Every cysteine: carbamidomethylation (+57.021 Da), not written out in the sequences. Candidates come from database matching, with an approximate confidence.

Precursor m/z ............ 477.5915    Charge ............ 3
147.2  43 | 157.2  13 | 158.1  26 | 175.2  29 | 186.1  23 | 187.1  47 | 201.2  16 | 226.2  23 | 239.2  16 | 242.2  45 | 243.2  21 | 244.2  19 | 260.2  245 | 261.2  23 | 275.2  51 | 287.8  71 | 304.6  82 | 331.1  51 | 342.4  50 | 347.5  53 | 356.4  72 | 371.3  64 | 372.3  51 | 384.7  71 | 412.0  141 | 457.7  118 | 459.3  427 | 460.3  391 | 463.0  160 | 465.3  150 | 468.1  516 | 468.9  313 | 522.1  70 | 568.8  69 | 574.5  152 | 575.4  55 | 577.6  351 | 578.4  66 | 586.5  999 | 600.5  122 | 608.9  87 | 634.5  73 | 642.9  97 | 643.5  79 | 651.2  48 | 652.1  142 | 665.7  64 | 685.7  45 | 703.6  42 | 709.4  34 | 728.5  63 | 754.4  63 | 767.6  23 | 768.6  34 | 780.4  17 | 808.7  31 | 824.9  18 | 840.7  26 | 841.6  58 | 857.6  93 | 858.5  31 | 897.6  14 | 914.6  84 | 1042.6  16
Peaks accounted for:
ion	m/z
y_1	147.2
y_2	260.2
y_5	574.5
y_6	703.6
y_10(2+)	608.9
y_11(2+)	665.7
b_6	728.5
b_7	857.6
b_8	914.6
b_10(2+)	586.5
b_11(2+)	642.9
b_10-H2O(2+)	577.6
y_5 iso1	575.4
b_7 iso1	858.5
Peptide candidates:
#1 TLRENNEGKEIK | very strong, 99%
Mods: none; Monoisotopic mass: 1429.7525 Da; Mass error: +0.1 ppm; Bonds covered: 7 of 11; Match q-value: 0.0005; From protein: Dihydroxy-acid dehydratase (ilvD, A6QIQ0); Position in protein: 348-359; Organism: Staphylococcus aureus; Stretches of unproven order: R3-N6, K9-E10

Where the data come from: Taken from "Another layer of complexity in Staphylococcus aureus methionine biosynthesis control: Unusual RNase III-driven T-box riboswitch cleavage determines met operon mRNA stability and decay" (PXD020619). Taxon: Staphylococcus aureus subsp. aureus str. Newman. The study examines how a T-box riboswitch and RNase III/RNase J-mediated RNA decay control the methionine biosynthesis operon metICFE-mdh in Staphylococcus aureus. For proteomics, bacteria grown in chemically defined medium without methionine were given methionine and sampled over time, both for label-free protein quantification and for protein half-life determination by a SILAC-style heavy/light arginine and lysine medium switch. Glass-bead lysis, TCEP reduction, iodoacetamide alkylation, tryptic in-solution digest, C18 ZipTip desalting; nanoLC (20 cm C18, 180 min acetonitrile gradient) on Orbitrap Elite/Velos Pro, full scan at 60,000 resolution, top-20 CID MS/MS in ion trap. Conditions of this sample: strain: Newman; material: cells; medium: chemically defined medium without methionine; treatment: methionine addition after methionine deprivation; dose: 10 mM methionine. The proteins were cleaved with trypsin. MS2 resolution: low (0.5 m/z tolerance).